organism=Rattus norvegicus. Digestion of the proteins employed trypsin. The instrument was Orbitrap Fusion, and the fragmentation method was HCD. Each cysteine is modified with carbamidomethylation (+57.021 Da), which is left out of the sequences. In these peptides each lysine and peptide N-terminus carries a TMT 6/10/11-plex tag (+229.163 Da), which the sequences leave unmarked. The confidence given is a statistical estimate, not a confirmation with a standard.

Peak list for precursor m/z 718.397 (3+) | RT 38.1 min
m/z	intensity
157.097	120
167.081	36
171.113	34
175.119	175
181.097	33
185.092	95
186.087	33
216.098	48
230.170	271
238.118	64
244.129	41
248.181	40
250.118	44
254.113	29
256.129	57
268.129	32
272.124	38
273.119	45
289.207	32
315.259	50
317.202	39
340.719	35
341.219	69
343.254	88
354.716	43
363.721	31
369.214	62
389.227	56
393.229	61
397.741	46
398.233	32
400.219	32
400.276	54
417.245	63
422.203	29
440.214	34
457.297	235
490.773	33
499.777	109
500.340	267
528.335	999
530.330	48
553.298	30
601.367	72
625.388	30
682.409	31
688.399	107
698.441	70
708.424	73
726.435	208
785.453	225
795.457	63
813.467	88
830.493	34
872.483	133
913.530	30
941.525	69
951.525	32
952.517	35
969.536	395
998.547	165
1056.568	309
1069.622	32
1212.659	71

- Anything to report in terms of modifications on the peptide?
  No.

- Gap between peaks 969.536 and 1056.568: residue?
  Gap: 87.032 | Match: serine (S) | Residue mass: 87.032

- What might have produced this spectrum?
  LGGAPTSQGVSPSPSAILER [99%]

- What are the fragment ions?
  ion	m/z
int GV	157.097
int SP-H2O	167.081
y1	175.119
int SP	185.092
int QG	186.087
int SQ	216.098
tag ion	230.170
int PSA-H2O	238.118
int GVS	244.129
int SPS-H2O	254.113
int PSA	256.129
int SPS	272.124
int SQG	273.119
a1	315.259
b1	343.254
int PSAI	369.214
y7²⁺	393.229
y3-NH3	400.219
b2	400.276
y3	417.245
int PSPSA	440.214
b3	457.297
a4	500.340
b4	528.335
y4	530.330
int PSPSAI	553.298
y5	601.367
b5	625.388
y6	688.399
a6	698.441
b6-H2O	708.424
b6	726.435
y7	785.453
b7-H2O	795.457
b7	813.467
y8	872.483
a8	913.530
b8	941.525
y9-H2O	951.525
y9-NH3	952.517
y9	969.536
b9	998.547
y10	1056.568
y12	1212.659

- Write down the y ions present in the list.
  y1, y3, y4, y5, y6, y7, y8, y9, y10 and y12.

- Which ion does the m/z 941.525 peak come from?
  The ion b8 gives the peak at m/z 941.525; it corresponds to the first 8 residues (LGGAPTSQ), charge 1+.